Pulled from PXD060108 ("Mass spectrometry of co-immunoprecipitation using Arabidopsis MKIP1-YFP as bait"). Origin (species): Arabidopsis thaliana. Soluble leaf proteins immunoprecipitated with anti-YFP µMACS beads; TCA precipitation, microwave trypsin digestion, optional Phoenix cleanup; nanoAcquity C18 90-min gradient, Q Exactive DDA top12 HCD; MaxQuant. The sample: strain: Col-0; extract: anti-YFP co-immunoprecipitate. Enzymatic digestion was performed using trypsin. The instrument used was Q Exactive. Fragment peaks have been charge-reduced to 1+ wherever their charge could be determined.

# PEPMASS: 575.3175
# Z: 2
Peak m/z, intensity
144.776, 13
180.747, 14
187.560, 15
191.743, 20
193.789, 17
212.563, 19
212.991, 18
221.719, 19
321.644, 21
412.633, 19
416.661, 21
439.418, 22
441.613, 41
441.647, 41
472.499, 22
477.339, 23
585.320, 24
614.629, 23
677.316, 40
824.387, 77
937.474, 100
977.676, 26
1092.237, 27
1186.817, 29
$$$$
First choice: VILFSQTGER 0.90
Modified residues: none | Theoretical neutral mass: 1148.6190 Da | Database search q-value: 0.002
Marked peaks: 677.316 is y6; 824.387 is y7; 937.474 is y8